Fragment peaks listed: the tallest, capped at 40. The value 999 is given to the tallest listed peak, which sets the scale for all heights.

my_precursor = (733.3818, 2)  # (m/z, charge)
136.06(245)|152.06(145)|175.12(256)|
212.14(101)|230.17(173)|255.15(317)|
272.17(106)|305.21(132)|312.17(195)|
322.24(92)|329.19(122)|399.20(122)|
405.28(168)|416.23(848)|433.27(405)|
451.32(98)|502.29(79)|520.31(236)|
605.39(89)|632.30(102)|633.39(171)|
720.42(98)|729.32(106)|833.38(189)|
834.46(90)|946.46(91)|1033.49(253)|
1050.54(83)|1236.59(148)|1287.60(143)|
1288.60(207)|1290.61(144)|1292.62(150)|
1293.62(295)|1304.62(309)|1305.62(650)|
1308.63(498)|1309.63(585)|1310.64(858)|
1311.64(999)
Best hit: (+304.21)-QSISNSESGPR [0.99]
Modifications: a TMTpro tag on the N-terminus
Elemental formula: C53[13C]7H101N17[15N]2O23
Calculated monoisotopic mass: 1464.7493 Da
Intensity explained: 42%
Bonds covered: 9 of 10
Source protein: NADPH oxidase 2 (Cybb, Q61093)
Observed mass: 1464.749 Da
Peaks accounted for: 175.12 = y1 | 255.15 = y2-17 | 272.17 = y2 | 305.21 = tag ion | 312.17 = y3-17 | 329.19 = y3 | 399.20 = y4-17 | 405.28 = a1 | 416.23 = y4 | 433.27 = b1 | 502.29 = b2-18 | 520.31 = b2 | 605.39 = a3 | 632.30 = y6 | 633.39 = b3 | 720.42 = b4 | 729.32 = y7-17 | 833.38 = y8 | 834.46 = b5 | 946.46 = y9 | 1033.49 = y10 | 1050.54 = b7

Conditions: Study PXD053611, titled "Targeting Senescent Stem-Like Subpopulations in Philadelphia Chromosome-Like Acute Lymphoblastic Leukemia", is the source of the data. Taxon: Mus musculus. Conditions of this sample: run type: fraction series; material: leukemia cells from xenograft; health: CRLF2-rearranged Ph-like B-cell acute lymphoblastic leukemia; treatment: ruxolitinib in vivo; extract: TiO2 phosphopeptide enrichment; mixed channels: ruxolitinib 0, 3, 7, 28, 56 days in two xenograft models; fraction: 8. Cleavage enzyme: trypsin. Spectra from Q Exactive HF, fragmentation method HCD.